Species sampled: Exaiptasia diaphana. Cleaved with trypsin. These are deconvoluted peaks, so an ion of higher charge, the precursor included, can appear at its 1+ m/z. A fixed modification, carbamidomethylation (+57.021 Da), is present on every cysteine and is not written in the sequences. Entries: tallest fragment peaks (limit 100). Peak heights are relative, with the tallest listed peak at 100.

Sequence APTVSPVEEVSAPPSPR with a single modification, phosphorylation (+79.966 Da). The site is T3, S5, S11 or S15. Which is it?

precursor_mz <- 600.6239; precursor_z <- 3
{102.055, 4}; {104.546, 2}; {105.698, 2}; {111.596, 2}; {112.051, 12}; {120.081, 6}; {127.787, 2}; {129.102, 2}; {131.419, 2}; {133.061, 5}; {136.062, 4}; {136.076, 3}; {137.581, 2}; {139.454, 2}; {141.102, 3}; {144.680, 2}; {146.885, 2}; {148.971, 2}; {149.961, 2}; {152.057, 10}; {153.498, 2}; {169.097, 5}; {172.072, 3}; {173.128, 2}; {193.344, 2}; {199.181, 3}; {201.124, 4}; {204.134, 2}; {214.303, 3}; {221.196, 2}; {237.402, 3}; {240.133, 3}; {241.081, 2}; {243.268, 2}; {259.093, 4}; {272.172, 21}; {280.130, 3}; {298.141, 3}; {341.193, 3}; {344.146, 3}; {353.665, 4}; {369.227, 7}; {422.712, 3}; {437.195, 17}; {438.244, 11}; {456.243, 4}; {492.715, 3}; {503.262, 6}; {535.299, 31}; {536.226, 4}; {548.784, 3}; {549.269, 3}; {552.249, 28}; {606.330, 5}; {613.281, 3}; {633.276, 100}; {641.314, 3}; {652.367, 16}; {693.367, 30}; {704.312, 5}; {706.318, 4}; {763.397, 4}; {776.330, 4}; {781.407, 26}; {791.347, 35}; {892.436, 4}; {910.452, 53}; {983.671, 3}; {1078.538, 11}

Answer: S15 (APTVSPVEEVSAPPS(+79.97)PR). With the modification on S15 there is a fit to y4 at 536.226, y5 at 633.276 and y6 at 704.312; with it on S11 there is not. Ion evidence (b8 at 781.407, y7 at 791.347 and b9 at 910.452) fits S15, not S5. b8 at 781.407, y7 at 791.347 and b9 at 910.452: consistent with S15, not with T3.

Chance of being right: 99%
Labelled peaks: 633.276 = y5 | 910.452 = b9 | 791.347 = y7 | 535.299 = y5-H3PO4 | 693.367 = y7-H3PO4 | 781.407 = b8 | 272.172 = y2 | 437.195 = y8-NH3^2+ | 652.367 = b7 | 1078.538 = b11-H2O | 438.244 = y4-H3PO4 | 606.330 = y6-H3PO4 | 169.097 = b2 | 704.312 = y6 | 102.055 = imm(E) | 201.124 = internal TV | 259.093 = internal EE | 892.436 = b9-H2O | 536.226 = y4 | 456.243 = b5 | 763.397 = b8-H2O | 141.102 = a2 | 641.314 = internal PVEEVS | 344.146 = y6-NH3^2+ | 341.193 = y3-H3PO4 | 173.128 = internal TV-CO | 241.081 = internal EE-H2O